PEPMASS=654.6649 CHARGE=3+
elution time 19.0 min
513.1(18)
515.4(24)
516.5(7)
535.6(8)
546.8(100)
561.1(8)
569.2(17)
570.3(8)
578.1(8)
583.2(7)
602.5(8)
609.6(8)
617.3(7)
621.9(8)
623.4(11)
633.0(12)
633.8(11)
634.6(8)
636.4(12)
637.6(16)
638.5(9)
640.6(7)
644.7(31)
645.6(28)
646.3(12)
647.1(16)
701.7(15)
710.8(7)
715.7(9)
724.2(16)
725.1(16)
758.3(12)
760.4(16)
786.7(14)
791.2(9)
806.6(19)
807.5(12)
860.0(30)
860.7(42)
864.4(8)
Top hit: NEFGLISSHLGYEPVGSR
Certainty: 0.90
Other contenders: none
Chemical formula: C87H132N24O28; Share of listed intensity explained: 22%; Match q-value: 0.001; Observed mass: 1960.973 Da; Order taken from the database: N1-E2, I6-L10, G11-E13, P14-R18
Annotated peaks:
513.1(18) <?>
515.4(24) <y5+>
516.5(7) <y5+ iso1>
535.6(8) <?>
546.8(100) <?>
561.1(8) <?>
569.2(17) <?>
570.3(8) <?>
578.1(8) <?>
583.2(7) <?>
602.5(8) <?>
609.6(8) <?>
617.3(7) <?>
621.9(8) <?>
623.4(11) <?>
633.0(12) <?>
633.8(11) <?>
634.6(8) <?>
636.4(12) <?>
637.6(16) <?>
638.5(9) <?>
640.6(7) <?>
644.7(31) <y12++ or y6+>
645.6(28) <?>
646.3(12) <?>
647.1(16) <?>
701.7(15) <y13++>
710.8(7) <?>
715.7(9) <?>
724.2(16) <?>
725.1(16) <?>
758.3(12) <y14++>
760.4(16) <?>
786.7(14) <y15++>
791.2(9) <?>
806.6(19) <?>
807.5(12) <?>
860.0(30) <y16++>
860.7(42) <?>
864.4(8) <y8+>

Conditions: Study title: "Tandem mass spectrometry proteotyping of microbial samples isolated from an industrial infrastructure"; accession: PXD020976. Enzymatic digestion was performed using trypsin. Run on LTQ Orbitrap. Fragments were measured at unit resolution, so match them within 0.5 m/z.